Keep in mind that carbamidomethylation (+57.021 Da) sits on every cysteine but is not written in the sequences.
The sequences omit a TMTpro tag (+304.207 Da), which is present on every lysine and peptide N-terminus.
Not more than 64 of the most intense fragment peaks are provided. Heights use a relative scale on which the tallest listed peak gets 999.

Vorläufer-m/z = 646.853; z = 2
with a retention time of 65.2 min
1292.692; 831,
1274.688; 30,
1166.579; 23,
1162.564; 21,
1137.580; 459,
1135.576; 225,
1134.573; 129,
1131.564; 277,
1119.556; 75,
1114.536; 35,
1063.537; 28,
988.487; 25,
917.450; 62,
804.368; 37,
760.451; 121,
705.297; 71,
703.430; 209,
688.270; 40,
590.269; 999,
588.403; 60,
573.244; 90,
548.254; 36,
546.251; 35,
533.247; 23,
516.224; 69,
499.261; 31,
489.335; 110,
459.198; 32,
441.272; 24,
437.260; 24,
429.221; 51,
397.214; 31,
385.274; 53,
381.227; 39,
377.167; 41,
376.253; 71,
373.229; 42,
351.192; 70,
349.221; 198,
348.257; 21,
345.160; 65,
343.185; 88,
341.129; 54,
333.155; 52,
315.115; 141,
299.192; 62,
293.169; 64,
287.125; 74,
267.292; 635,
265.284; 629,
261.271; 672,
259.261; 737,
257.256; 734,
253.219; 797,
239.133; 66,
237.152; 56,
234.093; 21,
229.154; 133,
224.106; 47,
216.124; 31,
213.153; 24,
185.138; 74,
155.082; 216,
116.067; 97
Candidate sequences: {"ALVDGPCTR": "near certain, 99%"}
Chemical formula: C48[13C]7H94N14[15N]2O17S | Theoretical neutral mass: 1291.6879 Da | Share of listed intensity explained: 28% | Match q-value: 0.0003 | Species: Cricetulus griseus | Neutral mass: 1291.691 Da | Residues the ladder does not order: P6-R9
Ion assignments: 533.25 = y4+, 590.27 = y5+, 705.30 = y6+, 804.37 = y7+, 917.45 = y8+, 376.25 = b1+, 489.34 = b2+, 588.40 = b3+, 703.43 = b4+, 760.45 = b5+, 516.22 = y4-NH3+, 573.24 = y5-NH3+, 287.13 = y5-NH3++, 688.27 = y6-NH3+, 348.26 = a1+, 1292.69 = p+

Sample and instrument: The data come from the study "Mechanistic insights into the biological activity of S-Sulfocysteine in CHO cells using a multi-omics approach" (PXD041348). Sample from Cricetulus griseus. Recorded for this sample: run type: fraction series; strain: CHO-K1 GS; material: cells; extract: tryptic peptides, high pH reversed-phase fraction; fraction: fraction 2. The protease used was trypsin. Acquisition was done on timsTOF Pro.